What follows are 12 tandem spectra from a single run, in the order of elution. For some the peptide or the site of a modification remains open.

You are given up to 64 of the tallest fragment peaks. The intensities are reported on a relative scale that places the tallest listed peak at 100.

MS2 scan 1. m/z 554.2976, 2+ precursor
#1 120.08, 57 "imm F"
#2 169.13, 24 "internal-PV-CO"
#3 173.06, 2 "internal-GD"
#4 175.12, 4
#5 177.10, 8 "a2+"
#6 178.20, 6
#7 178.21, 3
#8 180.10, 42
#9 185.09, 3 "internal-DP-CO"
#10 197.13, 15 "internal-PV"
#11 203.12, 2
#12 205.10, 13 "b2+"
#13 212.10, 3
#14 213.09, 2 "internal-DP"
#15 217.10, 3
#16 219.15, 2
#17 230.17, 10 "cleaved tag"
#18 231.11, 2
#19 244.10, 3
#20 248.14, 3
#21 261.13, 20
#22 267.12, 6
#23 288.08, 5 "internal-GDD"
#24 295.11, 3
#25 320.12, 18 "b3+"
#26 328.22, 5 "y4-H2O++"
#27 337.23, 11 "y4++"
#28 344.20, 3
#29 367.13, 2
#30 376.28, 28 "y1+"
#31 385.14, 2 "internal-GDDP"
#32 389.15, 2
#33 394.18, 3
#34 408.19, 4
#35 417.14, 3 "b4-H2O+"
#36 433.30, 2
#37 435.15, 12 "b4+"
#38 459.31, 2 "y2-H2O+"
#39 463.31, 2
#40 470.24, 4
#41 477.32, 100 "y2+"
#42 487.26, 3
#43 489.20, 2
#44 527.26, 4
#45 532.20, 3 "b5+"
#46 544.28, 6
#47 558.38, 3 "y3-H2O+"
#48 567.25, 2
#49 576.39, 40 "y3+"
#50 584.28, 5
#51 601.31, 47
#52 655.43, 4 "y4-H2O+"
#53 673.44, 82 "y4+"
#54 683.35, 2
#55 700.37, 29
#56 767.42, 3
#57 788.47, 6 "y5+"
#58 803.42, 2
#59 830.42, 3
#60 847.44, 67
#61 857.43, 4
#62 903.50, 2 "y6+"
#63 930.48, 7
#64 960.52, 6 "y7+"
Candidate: FGDDPVTK(tmt) (near certain, 99%)
Precursor error: -0.4 ppm
Observed mass: 1106.581 Da
Residues whose order the peaks leave open: none

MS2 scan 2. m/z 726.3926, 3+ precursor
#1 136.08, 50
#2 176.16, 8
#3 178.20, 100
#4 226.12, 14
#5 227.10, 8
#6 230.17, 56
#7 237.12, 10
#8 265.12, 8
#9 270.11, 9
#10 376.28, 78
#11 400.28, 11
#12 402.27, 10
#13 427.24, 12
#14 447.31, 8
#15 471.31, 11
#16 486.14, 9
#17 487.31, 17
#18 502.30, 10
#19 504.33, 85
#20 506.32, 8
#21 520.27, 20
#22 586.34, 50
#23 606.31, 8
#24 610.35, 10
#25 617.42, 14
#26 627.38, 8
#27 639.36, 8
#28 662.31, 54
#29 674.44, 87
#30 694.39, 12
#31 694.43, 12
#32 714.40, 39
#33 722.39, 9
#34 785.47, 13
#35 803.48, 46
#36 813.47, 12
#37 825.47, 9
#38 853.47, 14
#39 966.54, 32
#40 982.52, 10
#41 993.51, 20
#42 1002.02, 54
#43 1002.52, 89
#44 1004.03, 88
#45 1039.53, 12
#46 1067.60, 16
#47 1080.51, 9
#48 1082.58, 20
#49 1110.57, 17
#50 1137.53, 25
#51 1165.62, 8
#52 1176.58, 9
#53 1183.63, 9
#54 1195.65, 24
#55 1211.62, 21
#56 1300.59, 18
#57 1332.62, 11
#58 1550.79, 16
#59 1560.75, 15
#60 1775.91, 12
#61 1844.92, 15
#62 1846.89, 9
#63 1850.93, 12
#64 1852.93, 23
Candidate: no confident match
Observed mass: 2176.156 Da

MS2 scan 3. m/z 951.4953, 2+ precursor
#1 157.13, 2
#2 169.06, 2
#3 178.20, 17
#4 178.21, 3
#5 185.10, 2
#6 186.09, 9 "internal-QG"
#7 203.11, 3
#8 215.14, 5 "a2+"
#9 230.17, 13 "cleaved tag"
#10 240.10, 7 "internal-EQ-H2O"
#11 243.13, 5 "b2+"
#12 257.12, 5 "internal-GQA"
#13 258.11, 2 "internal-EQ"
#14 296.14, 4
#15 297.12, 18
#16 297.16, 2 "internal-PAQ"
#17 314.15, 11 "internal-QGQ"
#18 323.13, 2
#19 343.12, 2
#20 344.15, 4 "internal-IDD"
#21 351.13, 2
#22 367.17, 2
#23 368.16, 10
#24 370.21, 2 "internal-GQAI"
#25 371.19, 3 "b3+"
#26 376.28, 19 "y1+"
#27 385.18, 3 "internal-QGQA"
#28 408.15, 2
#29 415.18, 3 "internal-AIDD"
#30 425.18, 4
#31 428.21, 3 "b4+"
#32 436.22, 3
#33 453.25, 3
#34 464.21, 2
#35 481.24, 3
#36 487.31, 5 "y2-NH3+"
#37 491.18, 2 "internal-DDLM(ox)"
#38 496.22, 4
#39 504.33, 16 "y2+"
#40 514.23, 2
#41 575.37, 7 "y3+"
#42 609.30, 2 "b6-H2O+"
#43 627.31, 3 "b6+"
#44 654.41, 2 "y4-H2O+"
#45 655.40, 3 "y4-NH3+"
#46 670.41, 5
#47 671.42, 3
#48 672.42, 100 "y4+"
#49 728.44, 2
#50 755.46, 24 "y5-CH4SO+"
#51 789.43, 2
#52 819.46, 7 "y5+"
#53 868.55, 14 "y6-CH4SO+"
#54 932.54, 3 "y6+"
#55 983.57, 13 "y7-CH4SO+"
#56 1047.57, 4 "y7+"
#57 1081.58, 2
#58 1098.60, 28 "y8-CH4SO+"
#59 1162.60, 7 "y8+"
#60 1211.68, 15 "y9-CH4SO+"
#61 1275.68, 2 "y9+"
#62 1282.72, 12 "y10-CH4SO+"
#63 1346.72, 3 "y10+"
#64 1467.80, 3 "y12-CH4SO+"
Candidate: LEQGQAIDDLM(ox)PAQK(tmt) (near certain, 99%)
Precursor error: -0.4 ppm
Protein: Creatine kinase B-type (Ckb, Q04447)
Protein's organism: Mus musculus
Observed mass: 1900.976 Da
Residues whose order the peaks leave open: L1-E2

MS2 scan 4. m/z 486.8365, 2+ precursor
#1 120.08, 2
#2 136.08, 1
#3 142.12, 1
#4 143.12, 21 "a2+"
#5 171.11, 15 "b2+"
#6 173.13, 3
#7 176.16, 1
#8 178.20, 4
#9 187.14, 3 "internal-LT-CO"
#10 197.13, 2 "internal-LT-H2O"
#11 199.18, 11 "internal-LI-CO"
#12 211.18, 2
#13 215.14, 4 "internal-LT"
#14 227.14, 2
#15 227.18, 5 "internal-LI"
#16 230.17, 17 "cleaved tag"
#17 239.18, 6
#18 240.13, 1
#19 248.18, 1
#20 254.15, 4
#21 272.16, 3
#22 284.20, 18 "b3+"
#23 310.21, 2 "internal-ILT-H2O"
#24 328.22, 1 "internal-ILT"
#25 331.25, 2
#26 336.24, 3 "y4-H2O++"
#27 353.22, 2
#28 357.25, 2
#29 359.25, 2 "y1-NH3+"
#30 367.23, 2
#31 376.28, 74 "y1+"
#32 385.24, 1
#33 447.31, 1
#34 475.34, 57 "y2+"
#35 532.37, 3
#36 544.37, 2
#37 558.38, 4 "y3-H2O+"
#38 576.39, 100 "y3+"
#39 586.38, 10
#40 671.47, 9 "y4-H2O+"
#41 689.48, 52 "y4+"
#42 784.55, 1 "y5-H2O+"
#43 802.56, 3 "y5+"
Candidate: GLILTVK(tmt) (near certain, 98%)
Precursor error: +0.2 ppm
Observed mass: 971.658 Da
Residues whose order the peaks leave open: G1-L2

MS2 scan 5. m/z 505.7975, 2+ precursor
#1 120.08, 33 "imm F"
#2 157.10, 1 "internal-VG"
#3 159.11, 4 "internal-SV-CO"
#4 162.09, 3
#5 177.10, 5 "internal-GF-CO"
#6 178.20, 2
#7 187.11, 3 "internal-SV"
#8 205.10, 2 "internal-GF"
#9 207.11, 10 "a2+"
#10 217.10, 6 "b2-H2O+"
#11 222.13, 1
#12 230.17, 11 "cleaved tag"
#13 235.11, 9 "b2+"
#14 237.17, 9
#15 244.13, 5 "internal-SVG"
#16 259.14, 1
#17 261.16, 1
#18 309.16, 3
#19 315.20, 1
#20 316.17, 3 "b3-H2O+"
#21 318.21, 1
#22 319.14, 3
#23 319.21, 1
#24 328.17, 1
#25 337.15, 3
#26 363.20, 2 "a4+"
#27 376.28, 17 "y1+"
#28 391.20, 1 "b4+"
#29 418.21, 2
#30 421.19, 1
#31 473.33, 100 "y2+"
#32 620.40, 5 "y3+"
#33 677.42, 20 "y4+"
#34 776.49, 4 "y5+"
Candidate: FSVGFPK(tmt) (near certain, 99%)
Precursor error: +0.5 ppm
Protein: Aldehyde oxidase 3 (Aox3, G3X982)
Protein's organism: Mus musculus
Observed mass: 1009.580 Da
Residues whose order the peaks leave open: F1-S2

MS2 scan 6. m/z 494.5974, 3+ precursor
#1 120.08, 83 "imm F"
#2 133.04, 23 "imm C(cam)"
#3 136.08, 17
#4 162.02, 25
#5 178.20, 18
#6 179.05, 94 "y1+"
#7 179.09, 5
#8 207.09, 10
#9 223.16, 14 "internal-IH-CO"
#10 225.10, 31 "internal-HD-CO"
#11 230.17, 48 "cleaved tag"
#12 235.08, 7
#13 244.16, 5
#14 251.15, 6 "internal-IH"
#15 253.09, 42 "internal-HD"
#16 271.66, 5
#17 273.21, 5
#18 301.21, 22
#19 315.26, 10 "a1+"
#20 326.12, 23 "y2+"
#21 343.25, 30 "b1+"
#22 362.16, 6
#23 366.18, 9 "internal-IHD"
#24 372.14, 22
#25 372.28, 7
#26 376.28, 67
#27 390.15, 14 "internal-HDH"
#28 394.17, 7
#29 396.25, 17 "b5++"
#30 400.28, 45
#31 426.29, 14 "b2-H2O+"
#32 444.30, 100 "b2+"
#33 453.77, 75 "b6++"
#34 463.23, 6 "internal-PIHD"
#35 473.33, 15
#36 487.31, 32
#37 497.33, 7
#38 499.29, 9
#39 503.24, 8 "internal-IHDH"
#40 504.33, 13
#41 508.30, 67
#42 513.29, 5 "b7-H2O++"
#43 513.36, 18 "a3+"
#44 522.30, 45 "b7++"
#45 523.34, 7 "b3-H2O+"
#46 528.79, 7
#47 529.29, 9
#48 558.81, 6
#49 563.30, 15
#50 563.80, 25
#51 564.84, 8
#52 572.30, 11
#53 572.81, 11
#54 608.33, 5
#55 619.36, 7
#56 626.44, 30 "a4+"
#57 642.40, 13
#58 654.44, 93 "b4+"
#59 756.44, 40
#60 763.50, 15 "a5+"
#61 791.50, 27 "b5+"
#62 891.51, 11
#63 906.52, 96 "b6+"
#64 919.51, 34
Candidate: (tmt)-LTPIHDHIFC(cam) (near certain, 99%)
Precursor error: +0.3 ppm
Protein: Proteasome subunit beta type-6 (Psmb6, Q60692)
Protein's organism: Mus musculus
Observed mass: 1480.770 Da
Residues whose order the peaks leave open: P3-I4

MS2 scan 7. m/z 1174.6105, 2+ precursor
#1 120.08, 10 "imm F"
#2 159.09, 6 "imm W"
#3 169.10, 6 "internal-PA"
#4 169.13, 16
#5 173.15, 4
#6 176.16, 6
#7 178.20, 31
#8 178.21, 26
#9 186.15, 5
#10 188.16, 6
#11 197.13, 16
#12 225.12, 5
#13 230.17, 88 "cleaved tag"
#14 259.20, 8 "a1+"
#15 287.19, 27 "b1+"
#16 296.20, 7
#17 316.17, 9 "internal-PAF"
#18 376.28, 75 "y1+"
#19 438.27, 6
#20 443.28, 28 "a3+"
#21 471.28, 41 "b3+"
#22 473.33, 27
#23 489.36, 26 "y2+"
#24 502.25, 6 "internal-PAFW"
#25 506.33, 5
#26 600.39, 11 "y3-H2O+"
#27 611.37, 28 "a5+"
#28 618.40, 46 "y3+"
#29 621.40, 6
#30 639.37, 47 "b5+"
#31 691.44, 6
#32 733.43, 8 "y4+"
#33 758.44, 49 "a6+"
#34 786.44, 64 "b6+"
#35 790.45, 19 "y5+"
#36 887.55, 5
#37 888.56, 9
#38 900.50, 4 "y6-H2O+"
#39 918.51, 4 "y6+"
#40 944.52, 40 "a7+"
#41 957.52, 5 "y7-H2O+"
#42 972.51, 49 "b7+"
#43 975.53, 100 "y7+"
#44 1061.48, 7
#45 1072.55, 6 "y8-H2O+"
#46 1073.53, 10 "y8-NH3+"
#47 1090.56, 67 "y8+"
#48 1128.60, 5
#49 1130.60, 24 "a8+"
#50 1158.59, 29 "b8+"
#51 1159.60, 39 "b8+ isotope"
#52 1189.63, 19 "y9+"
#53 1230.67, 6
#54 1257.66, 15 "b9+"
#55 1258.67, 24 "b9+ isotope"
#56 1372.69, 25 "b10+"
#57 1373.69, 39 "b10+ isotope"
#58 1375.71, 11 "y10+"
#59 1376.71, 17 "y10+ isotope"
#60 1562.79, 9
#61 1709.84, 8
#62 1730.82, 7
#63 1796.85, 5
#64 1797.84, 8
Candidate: (tmt)-GPSPAFWWVN(deam)GQGDEIK(tmt) at M+1 (very likely, 90%)
Protein: Acyl-coenzyme A synthetase ACSM1, mitochondrial (Acsm1, Q91VA0)
Protein's organism: Mus musculus
Observed mass: 2347.206 Da (M+1 peak)
Residues whose order the peaks leave open: P2-S3, P4-A5

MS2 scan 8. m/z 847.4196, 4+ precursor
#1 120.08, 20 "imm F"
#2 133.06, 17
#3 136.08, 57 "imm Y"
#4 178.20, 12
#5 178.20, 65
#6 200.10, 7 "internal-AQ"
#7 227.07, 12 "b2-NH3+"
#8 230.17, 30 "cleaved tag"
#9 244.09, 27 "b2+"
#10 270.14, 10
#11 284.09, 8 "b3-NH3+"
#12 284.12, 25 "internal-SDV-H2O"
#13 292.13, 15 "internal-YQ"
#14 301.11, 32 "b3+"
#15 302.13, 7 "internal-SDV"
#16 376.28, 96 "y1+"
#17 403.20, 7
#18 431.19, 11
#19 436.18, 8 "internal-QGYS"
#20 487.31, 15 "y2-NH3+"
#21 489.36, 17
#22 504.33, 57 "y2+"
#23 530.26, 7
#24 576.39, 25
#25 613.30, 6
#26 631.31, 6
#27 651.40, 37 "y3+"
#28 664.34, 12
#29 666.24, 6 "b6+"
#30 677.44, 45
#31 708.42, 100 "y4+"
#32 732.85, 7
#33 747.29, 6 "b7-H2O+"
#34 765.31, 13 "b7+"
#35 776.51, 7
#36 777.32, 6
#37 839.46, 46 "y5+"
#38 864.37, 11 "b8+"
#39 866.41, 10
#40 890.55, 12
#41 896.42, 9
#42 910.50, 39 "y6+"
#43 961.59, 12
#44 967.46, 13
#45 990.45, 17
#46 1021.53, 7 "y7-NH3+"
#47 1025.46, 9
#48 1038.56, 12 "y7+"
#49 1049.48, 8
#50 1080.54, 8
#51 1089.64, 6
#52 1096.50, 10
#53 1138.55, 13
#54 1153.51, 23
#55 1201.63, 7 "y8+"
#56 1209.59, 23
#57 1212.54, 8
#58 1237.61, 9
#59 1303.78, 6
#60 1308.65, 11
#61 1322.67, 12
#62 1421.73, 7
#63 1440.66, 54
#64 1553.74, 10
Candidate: DQGYSDVVLETGSVQHSAQALYQAMGFQK(tmt) (very likely, 90%)
Precursor error: +1.2 ppm
Protein: N-acetyltransferase family 8 member 2 (Nat8f2, Q8CHQ9)
Protein's organism: Mus musculus
Observed mass: 3385.649 Da
Residues whose order the peaks leave open: D1-Q2, Y4-D6, L9-L21

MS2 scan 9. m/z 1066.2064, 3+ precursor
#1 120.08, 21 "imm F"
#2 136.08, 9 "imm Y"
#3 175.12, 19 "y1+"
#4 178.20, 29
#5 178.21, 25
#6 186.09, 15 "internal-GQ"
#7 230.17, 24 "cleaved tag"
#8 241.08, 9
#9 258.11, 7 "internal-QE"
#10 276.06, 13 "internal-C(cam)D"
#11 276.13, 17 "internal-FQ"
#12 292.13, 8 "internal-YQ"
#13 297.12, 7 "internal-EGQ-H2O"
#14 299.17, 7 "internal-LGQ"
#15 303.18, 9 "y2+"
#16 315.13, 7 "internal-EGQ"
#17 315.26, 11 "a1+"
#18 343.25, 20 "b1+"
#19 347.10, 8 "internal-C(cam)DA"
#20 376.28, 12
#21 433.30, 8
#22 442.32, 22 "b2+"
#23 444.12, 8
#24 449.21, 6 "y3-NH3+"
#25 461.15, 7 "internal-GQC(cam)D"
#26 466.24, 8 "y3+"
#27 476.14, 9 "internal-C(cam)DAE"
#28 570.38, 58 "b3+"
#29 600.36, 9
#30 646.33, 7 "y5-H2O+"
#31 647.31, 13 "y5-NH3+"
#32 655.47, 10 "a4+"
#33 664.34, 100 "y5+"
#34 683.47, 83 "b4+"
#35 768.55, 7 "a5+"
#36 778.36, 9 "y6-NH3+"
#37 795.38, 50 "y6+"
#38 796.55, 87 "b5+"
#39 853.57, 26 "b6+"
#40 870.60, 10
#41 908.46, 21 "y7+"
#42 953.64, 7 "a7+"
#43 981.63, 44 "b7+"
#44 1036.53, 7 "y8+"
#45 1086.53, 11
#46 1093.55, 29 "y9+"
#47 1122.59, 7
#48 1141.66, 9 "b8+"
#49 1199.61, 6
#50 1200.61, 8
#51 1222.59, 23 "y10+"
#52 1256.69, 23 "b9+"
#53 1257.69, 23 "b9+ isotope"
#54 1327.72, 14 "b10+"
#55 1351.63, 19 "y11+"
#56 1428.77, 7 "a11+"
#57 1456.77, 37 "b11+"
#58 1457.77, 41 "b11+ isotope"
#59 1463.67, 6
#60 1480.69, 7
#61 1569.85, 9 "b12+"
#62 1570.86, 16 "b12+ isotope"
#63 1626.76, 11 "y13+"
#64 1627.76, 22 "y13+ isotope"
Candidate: (tmt)-IVQLLGQC(cam)DAEIFQEEGQIMPTYQR at M+1 (near certain, 99%)
Protein: Glucokinase regulatory protein (Gckr, Q91X44)
Protein's organism: Mus musculus
Observed mass: 3195.597 Da (M+1 peak)
Residues whose order the peaks leave open: F13-Q14, P21-T22

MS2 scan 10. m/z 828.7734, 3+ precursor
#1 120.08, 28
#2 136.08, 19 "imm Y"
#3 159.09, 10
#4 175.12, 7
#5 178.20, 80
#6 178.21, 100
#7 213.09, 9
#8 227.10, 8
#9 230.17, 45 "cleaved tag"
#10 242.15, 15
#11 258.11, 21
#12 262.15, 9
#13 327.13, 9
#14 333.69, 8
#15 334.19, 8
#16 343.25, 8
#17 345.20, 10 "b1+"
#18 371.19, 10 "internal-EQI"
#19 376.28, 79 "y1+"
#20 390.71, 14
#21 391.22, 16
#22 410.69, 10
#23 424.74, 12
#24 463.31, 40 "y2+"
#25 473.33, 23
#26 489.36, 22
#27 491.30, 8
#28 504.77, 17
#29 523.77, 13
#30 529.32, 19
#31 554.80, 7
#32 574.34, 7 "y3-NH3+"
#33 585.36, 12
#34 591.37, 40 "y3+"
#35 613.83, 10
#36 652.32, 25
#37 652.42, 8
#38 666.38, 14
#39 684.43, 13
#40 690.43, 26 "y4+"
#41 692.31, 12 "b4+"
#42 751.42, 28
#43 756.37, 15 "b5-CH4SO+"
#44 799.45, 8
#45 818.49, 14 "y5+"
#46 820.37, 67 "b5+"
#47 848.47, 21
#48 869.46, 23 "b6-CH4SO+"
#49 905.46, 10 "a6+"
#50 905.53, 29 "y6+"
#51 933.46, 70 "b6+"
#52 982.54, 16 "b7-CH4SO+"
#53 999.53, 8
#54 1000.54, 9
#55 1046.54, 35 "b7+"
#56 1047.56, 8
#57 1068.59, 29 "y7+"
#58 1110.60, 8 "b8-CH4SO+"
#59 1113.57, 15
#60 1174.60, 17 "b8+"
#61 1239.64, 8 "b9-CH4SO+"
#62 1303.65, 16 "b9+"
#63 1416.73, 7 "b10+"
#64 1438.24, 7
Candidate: (tmt)-N(deam)M(ox)AEQIIQEIYSQVQSK(tmt) (near certain, 99%)
Precursor error: +0.0 ppm
Protein: Transketolase (Tkt, P40142)
Protein's organism: Mus musculus
Observed mass: 2483.298 Da
Residues whose order the peaks leave open: M2-E4

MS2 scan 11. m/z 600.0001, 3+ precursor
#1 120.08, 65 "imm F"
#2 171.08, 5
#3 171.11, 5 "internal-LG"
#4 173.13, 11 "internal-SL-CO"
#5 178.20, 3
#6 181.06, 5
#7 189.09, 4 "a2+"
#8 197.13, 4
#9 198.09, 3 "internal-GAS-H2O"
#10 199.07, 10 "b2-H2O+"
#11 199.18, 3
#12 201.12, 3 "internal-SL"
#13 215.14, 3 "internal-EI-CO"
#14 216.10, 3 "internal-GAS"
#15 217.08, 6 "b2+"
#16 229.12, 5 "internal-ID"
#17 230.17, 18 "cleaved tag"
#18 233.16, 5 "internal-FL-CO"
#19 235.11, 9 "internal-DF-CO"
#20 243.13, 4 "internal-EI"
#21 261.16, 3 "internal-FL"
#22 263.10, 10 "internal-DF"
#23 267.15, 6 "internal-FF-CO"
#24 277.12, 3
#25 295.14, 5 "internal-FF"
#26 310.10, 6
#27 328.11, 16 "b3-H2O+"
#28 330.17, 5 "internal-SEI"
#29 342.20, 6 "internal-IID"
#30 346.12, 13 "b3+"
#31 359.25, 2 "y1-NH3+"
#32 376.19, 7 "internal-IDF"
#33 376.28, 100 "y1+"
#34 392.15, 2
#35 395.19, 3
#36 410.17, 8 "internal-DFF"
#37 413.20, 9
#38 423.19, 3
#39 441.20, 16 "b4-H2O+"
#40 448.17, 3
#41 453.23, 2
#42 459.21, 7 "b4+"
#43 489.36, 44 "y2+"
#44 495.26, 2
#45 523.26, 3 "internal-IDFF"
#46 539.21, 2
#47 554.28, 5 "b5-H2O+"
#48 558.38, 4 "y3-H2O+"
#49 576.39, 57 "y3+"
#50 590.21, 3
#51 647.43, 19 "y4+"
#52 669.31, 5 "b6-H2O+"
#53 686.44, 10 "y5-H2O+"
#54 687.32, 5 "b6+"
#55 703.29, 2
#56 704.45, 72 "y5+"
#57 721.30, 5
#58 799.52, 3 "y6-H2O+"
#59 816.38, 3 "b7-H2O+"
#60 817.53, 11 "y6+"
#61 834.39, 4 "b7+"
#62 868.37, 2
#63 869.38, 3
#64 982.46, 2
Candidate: ESEIIDFFLGASLK(tmt) (near certain, 99%)
Precursor error: +1.2 ppm
Observed mass: 1796.978 Da
Residues whose order the peaks leave open: E1-S2, I5-D6

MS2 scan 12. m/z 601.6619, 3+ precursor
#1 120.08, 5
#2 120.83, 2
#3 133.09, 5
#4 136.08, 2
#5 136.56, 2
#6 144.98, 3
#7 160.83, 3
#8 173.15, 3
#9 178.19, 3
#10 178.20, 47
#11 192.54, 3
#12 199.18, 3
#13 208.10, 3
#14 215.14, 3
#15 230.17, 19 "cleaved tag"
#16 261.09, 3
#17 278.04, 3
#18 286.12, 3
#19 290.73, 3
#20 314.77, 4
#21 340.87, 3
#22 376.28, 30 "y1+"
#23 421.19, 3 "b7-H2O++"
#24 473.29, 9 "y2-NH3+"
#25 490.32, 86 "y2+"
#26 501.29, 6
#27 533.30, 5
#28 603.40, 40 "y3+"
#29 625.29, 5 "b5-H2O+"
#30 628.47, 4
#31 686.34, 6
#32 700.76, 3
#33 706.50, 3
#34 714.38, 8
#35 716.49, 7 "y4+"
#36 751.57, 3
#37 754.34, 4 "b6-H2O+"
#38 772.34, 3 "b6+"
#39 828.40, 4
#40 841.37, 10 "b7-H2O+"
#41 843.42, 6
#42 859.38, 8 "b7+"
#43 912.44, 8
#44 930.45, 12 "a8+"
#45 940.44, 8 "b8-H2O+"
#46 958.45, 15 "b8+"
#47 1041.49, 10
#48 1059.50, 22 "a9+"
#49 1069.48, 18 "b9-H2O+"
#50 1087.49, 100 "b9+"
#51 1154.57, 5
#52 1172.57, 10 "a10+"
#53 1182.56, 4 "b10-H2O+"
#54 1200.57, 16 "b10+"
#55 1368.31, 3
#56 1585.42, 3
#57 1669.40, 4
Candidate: EDEIRESVEIINK(tmt) (near certain, 99%)
Precursor error: +0.8 ppm
Protein: Ornithine aminotransferase, mitochondrial (Oat, P29758)
Protein's organism: Mus musculus
Observed mass: 1801.964 Da
Residues whose order the peaks leave open: E1-E6

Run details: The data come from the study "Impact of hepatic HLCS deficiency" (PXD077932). Taxon: Mus musculus. Conditions of this sample: run type: fraction series; material: liver; genotype: Hlcs floxed; time: 24 h fasted; tmt mix: eGFP-injected control and iCre-injected Hlcs liver knockout; fraction: 7. The sample was digested using trypsin. Acquired on Orbitrap Fusion Lumos with HCD.